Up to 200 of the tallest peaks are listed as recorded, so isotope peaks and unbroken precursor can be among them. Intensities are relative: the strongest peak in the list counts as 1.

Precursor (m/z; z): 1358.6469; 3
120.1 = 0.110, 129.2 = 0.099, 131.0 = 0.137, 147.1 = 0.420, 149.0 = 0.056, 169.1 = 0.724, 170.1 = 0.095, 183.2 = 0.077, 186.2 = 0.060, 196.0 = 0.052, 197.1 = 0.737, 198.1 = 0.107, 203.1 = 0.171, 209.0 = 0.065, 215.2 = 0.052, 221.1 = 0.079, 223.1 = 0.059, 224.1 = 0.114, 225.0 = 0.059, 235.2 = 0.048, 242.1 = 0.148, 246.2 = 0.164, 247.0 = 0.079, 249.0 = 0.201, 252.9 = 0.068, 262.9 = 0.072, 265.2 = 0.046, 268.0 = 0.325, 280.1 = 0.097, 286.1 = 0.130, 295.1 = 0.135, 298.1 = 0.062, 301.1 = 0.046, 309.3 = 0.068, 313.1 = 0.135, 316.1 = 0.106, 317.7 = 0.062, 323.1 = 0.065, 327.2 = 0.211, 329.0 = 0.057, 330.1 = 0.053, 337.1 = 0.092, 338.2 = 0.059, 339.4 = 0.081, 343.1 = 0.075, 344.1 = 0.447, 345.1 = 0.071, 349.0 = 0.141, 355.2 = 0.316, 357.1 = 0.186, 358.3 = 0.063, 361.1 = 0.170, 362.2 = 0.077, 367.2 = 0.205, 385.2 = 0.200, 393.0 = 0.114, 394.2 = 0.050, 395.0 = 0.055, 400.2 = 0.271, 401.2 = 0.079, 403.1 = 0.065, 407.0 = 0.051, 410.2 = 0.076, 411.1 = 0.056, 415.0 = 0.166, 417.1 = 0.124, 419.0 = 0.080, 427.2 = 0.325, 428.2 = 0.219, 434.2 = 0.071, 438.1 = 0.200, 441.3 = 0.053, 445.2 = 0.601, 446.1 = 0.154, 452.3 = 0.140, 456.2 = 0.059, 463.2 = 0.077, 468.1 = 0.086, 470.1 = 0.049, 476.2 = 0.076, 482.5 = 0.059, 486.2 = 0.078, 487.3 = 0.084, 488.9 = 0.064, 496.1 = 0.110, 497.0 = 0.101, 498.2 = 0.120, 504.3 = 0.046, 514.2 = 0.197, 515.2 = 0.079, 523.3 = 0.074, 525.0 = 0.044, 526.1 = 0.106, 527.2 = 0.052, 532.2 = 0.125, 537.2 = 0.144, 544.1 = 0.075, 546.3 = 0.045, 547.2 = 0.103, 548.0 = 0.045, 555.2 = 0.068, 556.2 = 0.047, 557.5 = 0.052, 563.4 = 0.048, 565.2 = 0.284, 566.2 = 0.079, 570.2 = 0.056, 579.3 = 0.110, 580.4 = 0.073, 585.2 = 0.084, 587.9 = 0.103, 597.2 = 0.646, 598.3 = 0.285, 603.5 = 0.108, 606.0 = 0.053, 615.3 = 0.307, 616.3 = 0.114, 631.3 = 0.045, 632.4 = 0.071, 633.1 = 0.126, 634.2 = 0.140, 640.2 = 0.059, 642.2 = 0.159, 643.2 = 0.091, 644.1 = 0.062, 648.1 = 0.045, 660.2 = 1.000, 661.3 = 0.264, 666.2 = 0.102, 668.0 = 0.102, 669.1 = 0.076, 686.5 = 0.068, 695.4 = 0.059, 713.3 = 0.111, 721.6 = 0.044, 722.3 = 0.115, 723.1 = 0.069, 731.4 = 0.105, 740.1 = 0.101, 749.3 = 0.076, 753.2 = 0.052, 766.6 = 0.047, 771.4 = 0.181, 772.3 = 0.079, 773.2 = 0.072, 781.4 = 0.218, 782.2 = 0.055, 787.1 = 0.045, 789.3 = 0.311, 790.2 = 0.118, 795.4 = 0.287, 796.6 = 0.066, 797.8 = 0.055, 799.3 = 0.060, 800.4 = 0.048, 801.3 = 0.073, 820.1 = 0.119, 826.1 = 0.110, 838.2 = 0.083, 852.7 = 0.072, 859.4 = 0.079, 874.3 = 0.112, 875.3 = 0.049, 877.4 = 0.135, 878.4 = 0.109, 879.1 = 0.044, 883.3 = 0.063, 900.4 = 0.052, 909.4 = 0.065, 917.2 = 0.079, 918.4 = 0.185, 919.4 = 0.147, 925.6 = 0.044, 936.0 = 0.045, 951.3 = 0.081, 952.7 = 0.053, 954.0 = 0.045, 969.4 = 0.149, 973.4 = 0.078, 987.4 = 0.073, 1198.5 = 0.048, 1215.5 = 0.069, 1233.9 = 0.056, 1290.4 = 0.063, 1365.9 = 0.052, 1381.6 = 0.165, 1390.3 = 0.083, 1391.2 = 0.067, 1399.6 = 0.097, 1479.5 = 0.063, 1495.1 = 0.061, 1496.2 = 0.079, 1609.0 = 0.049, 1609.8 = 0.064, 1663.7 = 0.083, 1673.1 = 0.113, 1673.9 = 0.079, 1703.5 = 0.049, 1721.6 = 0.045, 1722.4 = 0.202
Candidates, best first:
1) STPVFTPGSLPIPSQPEFSHDIFIPS(+79.97)PSLEEPSDDVK (very low, 30%)
2) STPVFTPGSLPIPS(+79.97)QPEFSHDIFIPSPSLEEPSDDVK (very low, 25%)
3) STPVFTPGSLPIPSQPEFS(+79.97)HDIFIPSPSLEEPSDDVK (very low, 10%)
4) STPVFTPGSLPIPSQPEFSHDIFIPSPS(+79.97)LEEPSDDVK (very low, 10%)
The peaks do not settle the modification site.
Ion assignments (top candidate): [(147.1, "y1"), (246.2, "y2"), (361.1, "y3"), (476.2, "y4"), (660.2, "y6"), (789.3, "y7"), (918.4, "y8"), (1215.5, "y11"), (1479.5, "y13"), (1673.1, "y30^2+"), (286.1, "b3"), (385.2, "b4"), (532.2, "b5"), (633.1, "b6"), (874.3, "b9"), (987.4, "b10"), (343.1, "y3-H2O"), (344.1, "y3-NH3"), (642.2, "y6-H2O"), (268.0, "b3-H2O"), (367.2, "b4-H2O"), (514.2, "b5-H2O"), (615.3, "b6-H2O"), (969.4, "b10-H2O"), (1390.3, "y25-H3PO4^2+ or y24^2+"), (120.1, "imm. F"), (515.2, "b5-H2O isotope"), (616.3, "b6-H2O isotope"), (661.3, "y6 isotope"), (790.2, "y7 isotope"), (875.3, "b9 isotope")]

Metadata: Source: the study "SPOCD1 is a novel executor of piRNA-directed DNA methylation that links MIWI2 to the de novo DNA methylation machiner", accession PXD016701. Source species: Mus musculus. Digestion was done with trypsin. These are HCD spectra acquired on Orbitrap Fusion Lumos. Fragment masses are of low resolution, good to about 0.5 m/z.